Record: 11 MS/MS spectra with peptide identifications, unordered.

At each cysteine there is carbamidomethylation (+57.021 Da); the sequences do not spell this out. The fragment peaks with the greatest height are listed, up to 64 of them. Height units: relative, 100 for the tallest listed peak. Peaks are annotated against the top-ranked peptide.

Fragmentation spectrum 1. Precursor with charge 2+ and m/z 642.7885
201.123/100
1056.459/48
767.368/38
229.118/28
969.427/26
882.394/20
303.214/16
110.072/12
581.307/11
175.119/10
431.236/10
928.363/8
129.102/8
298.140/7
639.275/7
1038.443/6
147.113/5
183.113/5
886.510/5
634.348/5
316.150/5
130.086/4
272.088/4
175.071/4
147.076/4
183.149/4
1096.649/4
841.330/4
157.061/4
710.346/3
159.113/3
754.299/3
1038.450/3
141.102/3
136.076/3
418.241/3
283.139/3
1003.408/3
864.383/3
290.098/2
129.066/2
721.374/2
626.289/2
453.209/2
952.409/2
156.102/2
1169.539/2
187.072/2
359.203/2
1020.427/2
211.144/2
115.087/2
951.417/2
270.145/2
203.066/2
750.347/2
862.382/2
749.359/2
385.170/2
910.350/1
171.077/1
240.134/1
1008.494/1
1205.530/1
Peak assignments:
147.113 → y1 +K
303.214 → y2 +R
418.241 → y3 +D
581.307 → y4 +Y
710.346 → y5 +E
767.368 → y6 +G
882.394 → y7 +D
969.427 → y8 +S
1056.459 → y9 +S
1169.539 → y10 +L
229.118 → b2 +DL
316.150 → b3 +S
129.102 → y1-H2O
130.086 → y1-NH3
749.359 → y6-H2O
750.347 → y6-NH3
864.383 → y7-H2O
951.417 → y8-H2O
952.409 → y8-NH3
1038.450 → y9-H2O
298.140 → b3-H2O
385.170 → b4-H2O
201.123 → a2
147.076 → SS-CO internal
157.061 → SS-H2O internal
175.071 → SS internal
187.072 → GE internal
203.066 → SD internal
272.088 → SSD-H2O internal
290.098 → SSD internal
136.076 → immonium Y
Proposed sequence: DLSSDGEYDRK (almost certain, 99%)
Calculated monoisotopic mass: 1283.5630 Da | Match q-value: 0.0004 | Precursor neutral mass: 1283.562 Da

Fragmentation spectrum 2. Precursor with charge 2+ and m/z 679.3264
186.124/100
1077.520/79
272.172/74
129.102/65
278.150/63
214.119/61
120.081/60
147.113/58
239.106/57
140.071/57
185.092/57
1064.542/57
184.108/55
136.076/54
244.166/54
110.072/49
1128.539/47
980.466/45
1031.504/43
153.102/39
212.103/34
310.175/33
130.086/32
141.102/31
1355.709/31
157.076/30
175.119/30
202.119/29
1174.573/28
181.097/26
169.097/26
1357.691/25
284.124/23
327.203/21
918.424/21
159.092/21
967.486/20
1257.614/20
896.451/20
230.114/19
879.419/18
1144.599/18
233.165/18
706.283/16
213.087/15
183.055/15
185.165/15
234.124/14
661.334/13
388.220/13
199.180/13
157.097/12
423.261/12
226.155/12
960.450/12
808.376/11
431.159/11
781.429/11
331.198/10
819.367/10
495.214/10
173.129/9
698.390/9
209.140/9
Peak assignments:
147.113 → y1 +K
310.175 → y2 +Y
423.261 → y3 +L
698.390 → y5 +FQ
960.450 → y7 +DM(ox)
1128.539 → y9 +PA
230.114 → b2 +QT
129.102 → y1-H2O
130.086 → y1-NH3
781.429 → y6-CH4SO
896.451 → y7-CH4SO
967.486 → y8-CH4SO
1064.542 → y9-CH4SO
212.103 → b2-H2O
213.087 → b2-NH3
202.119 → a2
284.124 → PAD internal
431.159 → PADM(ox) internal
706.283 → PADM(ox)FQ internal
120.081 → immonium F
136.076 → immonium Y
Proposed sequence: QTPADM(ox)FQLYK (almost certain, 99%)
Calculated monoisotopic mass: 1356.6384 Da | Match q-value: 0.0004 | Precursor neutral mass: 1356.638 Da

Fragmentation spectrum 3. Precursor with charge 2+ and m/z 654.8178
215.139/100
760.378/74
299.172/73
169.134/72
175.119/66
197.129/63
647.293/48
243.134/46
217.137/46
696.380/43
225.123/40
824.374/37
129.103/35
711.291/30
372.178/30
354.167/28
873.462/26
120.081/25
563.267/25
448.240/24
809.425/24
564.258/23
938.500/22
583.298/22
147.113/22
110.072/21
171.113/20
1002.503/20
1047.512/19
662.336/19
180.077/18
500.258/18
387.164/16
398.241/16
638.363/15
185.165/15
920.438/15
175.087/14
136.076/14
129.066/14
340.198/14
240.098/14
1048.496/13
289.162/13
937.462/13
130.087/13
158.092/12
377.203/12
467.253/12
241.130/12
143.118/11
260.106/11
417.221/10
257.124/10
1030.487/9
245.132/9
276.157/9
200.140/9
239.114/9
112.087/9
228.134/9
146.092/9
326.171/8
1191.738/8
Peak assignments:
175.119 → y1 +R
289.162 → y2 +N
417.221 → y3 +Q
564.258 → y4 +M(ox)
711.291 → y5 +M(ox)
824.374 → y6 +L
937.462 → y7 +I
243.134 → b2 +EL
372.178 → b3 +E
158.092 → y1-NH3
500.258 → y4-CH4SO
647.293 → y5-CH4SO
760.378 → y6-CH4SO
873.462 → y7-CH4SO
920.438 → y7-NH3
1002.503 → y8-CH4SO
1048.496 → y8-H2O
225.123 → b2-H2O
354.167 → b3-H2O
467.253 → b4-H2O
215.139 → a2
112.087 → immonium R-NH3
Proposed sequence: ELEILM(ox)M(ox)QNR (almost certain, 99%)
Calculated monoisotopic mass: 1307.6214 Da | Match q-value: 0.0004 | Precursor neutral mass: 1307.621 Da

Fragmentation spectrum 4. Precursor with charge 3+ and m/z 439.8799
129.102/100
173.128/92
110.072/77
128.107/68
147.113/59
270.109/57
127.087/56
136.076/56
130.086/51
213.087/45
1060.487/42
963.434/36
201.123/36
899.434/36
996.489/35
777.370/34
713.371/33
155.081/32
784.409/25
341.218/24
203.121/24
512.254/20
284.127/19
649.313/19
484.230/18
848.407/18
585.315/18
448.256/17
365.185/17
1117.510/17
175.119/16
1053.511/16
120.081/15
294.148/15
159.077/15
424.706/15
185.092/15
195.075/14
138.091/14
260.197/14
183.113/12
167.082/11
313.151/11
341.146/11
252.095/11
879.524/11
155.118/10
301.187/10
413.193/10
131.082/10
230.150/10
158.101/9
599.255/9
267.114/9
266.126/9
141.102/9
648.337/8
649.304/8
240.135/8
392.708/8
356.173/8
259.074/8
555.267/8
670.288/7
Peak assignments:
147.113 → y1 +K
294.148 → y2 +M(ox)
365.185 → y3 +A
512.254 → y4 +F
649.313 → y5 +H
777.370 → y7 +GA
848.407 → y8 +A
424.706 → y8++
963.434 → y9 +D
1060.487 → y10 +P
1117.510 → y11 +G
201.123 → b2 +VT
129.102 → y1-H2O
130.086 → y1-NH3
301.187 → y3-CH4SO
448.256 → y4-CH4SO
585.315 → y5-CH4SO
713.371 → y7-CH4SO
784.409 → y8-CH4SO
392.708 → y8-CH4SO++
899.434 → y9-CH4SO
996.489 → y10-CH4SO
1053.511 → y11-CH4SO
183.113 → b2-H2O
240.135 → b3-H2O
173.128 → a2
230.150 → a3
266.126 → GAH internal
270.109 → GPD internal
341.146 → GPDA internal
356.173 → AHF internal
413.193 → GAHF internal
110.072 → immonium H
120.081 → immonium F
Proposed sequence: VTGPDAGAHFAM(ox)K (almost certain, 99%)
Calculated monoisotopic mass: 1316.6183 Da | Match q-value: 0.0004 | Precursor neutral mass: 1316.618 Da

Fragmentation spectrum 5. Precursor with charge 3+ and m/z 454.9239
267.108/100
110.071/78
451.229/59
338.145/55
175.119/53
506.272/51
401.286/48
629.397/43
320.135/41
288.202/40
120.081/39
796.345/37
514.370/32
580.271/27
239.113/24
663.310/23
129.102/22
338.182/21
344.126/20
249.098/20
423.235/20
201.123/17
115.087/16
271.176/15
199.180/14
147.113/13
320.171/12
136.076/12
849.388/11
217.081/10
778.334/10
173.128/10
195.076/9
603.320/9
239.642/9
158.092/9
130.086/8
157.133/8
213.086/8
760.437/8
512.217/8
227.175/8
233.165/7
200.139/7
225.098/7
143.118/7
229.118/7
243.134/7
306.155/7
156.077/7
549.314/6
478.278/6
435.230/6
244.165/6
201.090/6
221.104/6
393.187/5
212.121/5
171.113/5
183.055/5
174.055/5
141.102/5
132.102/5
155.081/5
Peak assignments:
175.119 → y1 +R
288.202 → y2 +L
401.286 → y3 +I
514.370 → y4 +L
629.397 → y5 +D
760.437 → y6 +M
201.123 → b2 +LS
338.182 → b3 +H
435.230 → b4 +P
506.272 → b5 +A
603.320 → b6 +P
849.388 → b8 +MD
158.092 → y1-NH3
271.176 → y2-NH3
320.171 → b3-H2O
173.128 → a2
478.278 → a5
306.155 → HPA internal
344.126 → PMD internal
393.187 → SHPA internal
512.217 → PAPMD internal
110.071 → immonium H
Proposed sequence: LSHPAPMDLILR (almost certain, 99%)
Calculated monoisotopic mass: 1361.7489 Da | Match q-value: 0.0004 | Precursor neutral mass: 1361.750 Da

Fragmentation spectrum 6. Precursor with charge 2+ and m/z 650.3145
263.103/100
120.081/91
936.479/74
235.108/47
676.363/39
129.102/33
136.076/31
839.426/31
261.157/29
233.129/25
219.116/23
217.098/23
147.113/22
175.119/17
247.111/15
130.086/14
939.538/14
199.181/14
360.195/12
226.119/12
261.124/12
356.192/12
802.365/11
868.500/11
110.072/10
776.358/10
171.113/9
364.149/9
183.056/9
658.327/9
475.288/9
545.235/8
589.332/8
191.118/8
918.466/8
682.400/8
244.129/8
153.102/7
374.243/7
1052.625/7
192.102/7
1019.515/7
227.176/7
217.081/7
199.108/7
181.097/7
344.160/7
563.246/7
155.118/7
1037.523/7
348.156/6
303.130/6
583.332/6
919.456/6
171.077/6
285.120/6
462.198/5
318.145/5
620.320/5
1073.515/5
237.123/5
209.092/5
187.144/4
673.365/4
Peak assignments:
147.113 → y1 +K
261.157 → y2 +N
374.243 → y3 +L
475.288 → y4 +T
589.332 → y5 +N
676.363 → y6 +S
839.426 → y7 +Y
936.479 → y8 +P
1037.523 → y9 +T
263.103 → b2 +FD
364.149 → b3 +T
129.102 → y1-H2O
130.086 → y1-NH3
244.129 → y2-NH3
918.466 → y8-H2O
919.456 → y8-NH3
1019.515 → y9-H2O
235.108 → a2
171.113 → TP-CO internal
181.097 → TP-H2O internal
199.108 → TP internal
217.081 → DT internal
233.129 → PY-CO internal
261.124 → PY internal
285.120 → SNT-H2O internal
303.130 → SNT internal
348.156 → PYS internal
462.198 → PYSN internal
563.246 → PYSNT internal
120.081 → immonium F
136.076 → immonium Y
Proposed sequence: FDTPYSNTLNK (almost certain, 99%)
Calculated monoisotopic mass: 1298.6143 Da | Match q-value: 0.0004 | Precursor neutral mass: 1298.614 Da

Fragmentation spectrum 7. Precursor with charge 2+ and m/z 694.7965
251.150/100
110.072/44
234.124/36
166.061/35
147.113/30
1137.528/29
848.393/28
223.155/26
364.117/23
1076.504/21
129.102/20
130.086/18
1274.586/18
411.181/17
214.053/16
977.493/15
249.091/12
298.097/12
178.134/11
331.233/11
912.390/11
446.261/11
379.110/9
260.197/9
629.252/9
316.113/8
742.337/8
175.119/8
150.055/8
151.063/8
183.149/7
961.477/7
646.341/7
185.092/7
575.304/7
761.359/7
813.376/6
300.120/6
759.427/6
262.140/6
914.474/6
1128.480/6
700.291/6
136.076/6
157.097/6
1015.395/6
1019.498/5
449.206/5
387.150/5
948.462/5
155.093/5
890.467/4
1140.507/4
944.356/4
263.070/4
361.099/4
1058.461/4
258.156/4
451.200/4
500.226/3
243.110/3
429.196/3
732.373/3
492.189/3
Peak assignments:
175.119 → y1 +R
451.200 → y3 +EM(ox)
912.390 → y7
1140.507 → y9 +DI
249.091 → b2 +TM(ox)
364.117 → b3 +D
258.156 → y2-CH4SO
761.359 → y6-CH4SO
848.393 → y7-CH4SO
961.477 → y8-CH4SO
1076.504 → y9-CH4SO
185.092 → b2-CH4SO
300.120 → b3-CH4SO
Proposed sequence: TM(ox)DISTCLEM(ox)R (highly likely, 90%)
Calculated monoisotopic mass: 1387.5782 Da | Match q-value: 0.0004 | Precursor neutral mass: 1387.578 Da

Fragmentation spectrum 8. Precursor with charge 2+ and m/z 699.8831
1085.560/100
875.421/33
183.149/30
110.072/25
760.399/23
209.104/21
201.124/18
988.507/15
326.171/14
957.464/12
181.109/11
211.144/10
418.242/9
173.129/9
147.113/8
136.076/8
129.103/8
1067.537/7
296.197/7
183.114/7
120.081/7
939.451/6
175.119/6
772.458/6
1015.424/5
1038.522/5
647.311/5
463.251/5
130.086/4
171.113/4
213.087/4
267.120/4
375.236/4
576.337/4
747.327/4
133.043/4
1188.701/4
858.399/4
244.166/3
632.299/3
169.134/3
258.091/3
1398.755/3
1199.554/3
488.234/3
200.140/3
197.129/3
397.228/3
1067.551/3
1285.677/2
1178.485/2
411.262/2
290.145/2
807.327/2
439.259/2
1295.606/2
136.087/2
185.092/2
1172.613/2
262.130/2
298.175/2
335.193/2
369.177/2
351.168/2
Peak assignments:
147.113 → y1 +K
418.242 → y3 +RD
647.311 → y5 +ND
760.399 → y6 +L
875.421 → y7 +D
988.507 → y8 +I
1085.560 → y9 +P
1285.677 → y11 +SI
201.124 → b2 +IS
411.262 → b4 +IP
129.103 → y1-H2O
130.086 → y1-NH3
858.399 → y7-NH3
1067.551 → y9-H2O
183.114 → b2-H2O
296.197 → b3-H2O
173.129 → a2
1398.755 → p
183.149 → IP-CO internal
211.144 → IP internal
298.175 → SIP internal
326.171 → PID internal
439.259 → IPID internal
Proposed sequence: ISIPIDLNDRDK (almost certain, 99%)
Calculated monoisotopic mass: 1397.7514 Da | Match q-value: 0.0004 | Precursor neutral mass: 1397.752 Da

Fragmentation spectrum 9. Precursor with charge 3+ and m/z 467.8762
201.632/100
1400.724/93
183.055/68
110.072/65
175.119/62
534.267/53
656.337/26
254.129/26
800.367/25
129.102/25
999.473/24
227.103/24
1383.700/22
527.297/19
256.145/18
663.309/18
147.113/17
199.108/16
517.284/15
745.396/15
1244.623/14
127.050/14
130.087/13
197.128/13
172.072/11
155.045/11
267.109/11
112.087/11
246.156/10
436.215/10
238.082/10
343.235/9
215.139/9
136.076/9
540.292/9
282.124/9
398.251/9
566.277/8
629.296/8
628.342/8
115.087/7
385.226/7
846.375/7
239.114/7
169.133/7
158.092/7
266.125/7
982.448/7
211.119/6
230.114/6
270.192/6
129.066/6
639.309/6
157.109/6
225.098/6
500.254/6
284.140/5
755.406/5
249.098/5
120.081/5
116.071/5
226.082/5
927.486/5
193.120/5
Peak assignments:
175.119 → y1 +R
534.267 → y4 +PFD
663.309 → y5 +E
800.367 → y6 +H
172.072 → b2 +GN
157.109 → y1-H2O
158.092 → y1-NH3
155.045 → b2-NH3
110.072 → immonium H
112.087 → immonium R-NH3
120.081 → immonium F
Proposed sequence: GNQGSSAHEPFDR (almost certain, 99%)
Calculated monoisotopic mass: 1400.6069 Da | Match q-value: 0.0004 | Precursor neutral mass: 1400.607 Da

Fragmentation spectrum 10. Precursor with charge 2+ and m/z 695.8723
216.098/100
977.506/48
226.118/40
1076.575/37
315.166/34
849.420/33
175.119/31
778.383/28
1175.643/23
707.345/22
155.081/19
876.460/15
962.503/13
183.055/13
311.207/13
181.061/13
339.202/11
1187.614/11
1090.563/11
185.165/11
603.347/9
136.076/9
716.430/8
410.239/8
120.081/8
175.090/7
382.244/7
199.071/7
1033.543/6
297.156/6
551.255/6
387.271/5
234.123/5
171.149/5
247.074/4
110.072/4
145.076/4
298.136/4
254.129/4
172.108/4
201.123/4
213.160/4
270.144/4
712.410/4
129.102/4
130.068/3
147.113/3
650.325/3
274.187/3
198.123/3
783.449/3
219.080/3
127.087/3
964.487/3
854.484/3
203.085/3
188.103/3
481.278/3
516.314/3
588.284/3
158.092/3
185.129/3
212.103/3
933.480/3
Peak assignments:
175.119 → y1 +R
274.187 → y2 +V
387.271 → y3 +I
516.314 → y4 +E
603.347 → y5 +S
716.430 → y6 +L
876.460 → y7 +C
977.506 → y8 +T
1076.575 → y9 +V
1175.643 → y10 +V
216.098 → b2 +SQ
315.166 → b3 +V
158.092 → y1-NH3
199.071 → b2-NH3
297.156 → b3-H2O
298.136 → b3-NH3
188.103 → a2
185.165 → IV-CO internal
201.123 → VT internal
213.160 → IV internal
Proposed sequence: SQVVTCLSEIVR (almost certain, 99%)
Calculated monoisotopic mass: 1389.7286 Da | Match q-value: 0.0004 | Precursor neutral mass: 1389.730 Da

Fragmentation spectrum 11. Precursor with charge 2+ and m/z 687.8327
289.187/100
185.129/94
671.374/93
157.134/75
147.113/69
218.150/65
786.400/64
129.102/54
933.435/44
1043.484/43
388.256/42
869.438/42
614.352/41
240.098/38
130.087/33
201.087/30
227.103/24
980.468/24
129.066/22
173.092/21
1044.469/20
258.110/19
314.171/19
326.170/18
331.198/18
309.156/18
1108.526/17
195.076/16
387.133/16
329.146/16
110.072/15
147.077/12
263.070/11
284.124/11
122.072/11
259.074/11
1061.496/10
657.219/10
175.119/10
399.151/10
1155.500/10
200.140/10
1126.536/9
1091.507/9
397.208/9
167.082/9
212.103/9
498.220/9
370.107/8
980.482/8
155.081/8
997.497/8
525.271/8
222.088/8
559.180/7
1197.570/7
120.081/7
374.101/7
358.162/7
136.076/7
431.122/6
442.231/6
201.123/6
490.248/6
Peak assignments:
147.113 → y1 +K
218.150 → y2 +A
289.187 → y3 +A
388.256 → y4 +V
614.352 → y6 +PE
671.374 → y7 +G
786.400 → y8 +D
933.435 → y9 +M(ox)
1061.496 → y10 +Q
185.129 → b2 +IA
314.171 → b3 +E
442.231 → b4 +Q
129.102 → y1-H2O
130.087 → y1-NH3
200.140 → y2-H2O
201.123 → y2-NH3
869.438 → y9-CH4SO
997.497 → y10-CH4SO
1043.484 → y10-H2O
1044.469 → y10-NH3
1126.536 → y11-CH4SO
1197.570 → y12-CH4SO
525.271 → b5-CH4SO
157.134 → a2
155.081 → GP internal
173.092 → AE-CO internal
201.087 → AE internal
227.103 → PE internal
240.098 → EQ-H2O internal
258.110 → EQ internal
263.070 → M(ox)D internal
284.124 → GPE internal
326.170 → PEV internal
329.146 → AEQ internal
397.208 → PEVA internal
399.151 → DGPE internal
Proposed sequence: IAEQM(ox)DGPEVAAK (almost certain, 99%)
Calculated monoisotopic mass: 1373.6497 Da | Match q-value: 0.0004 | Precursor neutral mass: 1373.651 Da

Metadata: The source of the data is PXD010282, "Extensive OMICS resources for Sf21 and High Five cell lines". The study's record names Spodoptera frugiperda and Trichoplusia ni. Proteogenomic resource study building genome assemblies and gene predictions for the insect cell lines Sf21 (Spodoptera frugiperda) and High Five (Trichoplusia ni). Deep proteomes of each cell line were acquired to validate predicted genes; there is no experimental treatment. Digestion was done with trypsin. Fragment peaks have been charge-reduced to 1+ wherever their charge could be determined.